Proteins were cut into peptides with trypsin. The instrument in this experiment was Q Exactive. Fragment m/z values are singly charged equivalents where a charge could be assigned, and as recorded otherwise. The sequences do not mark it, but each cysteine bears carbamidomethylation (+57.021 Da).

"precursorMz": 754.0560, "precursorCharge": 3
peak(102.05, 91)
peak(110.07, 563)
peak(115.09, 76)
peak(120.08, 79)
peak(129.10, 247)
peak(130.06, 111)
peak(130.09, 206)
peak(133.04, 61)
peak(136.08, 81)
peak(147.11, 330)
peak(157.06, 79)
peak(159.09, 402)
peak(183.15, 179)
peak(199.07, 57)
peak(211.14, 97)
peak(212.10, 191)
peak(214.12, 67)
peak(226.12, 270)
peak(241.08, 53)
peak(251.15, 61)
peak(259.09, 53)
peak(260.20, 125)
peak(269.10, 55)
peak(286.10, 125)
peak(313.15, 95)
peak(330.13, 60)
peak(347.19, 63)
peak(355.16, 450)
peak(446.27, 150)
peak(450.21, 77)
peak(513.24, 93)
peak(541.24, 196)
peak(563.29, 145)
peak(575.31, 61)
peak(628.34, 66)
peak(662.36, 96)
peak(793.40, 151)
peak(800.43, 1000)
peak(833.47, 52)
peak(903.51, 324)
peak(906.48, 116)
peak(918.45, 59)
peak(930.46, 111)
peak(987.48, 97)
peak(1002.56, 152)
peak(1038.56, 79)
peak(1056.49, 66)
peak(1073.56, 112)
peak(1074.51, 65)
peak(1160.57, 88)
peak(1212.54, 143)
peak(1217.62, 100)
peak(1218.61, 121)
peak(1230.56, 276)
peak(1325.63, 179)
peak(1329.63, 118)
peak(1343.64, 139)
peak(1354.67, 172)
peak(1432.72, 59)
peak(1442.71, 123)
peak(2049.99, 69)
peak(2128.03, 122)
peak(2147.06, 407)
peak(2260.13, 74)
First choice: IPNTHLVMHGSSSVPQEWLK
Estimated probability: 98%
PTMs: none | Formula: C101H158N28O29S | Theoretical neutral mass: 2259.1470 Da | Precursor mass error: -0.4 ppm | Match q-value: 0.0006 | Residues the ladder does not order: N3-H5, L6-M8, S12-V14, P15-Q16
Peak assignments: 102.05 imm(E), 110.07 imm(H), 129.10 y(1)-H2O, 130.09 y(1)-NH3, 147.11 y(1), 159.09 imm(W), 183.15 a(2), 211.14 b(2), 212.10 int(PN), 226.12 int(PQ), 251.15 int(HL), 260.20 y(2), 269.10 int(MH), 313.15 int(PNT), 355.16 int(PQE), 446.27 y(3), 450.21 int(PNTH), 541.24 int(PQEW), 563.29 b(5), 575.31 y(4), 662.36 int(PNTHLV), 800.43 y(6), 906.48 b(8), 1073.56 y(9), 1160.57 y(10), 1217.62 y(11), 1343.64 b(13)-H2O, 1354.67 y(12), 1442.71 b(14)-H2O, 2049.99 y(18), 2147.06 y(19), 2260.13 prec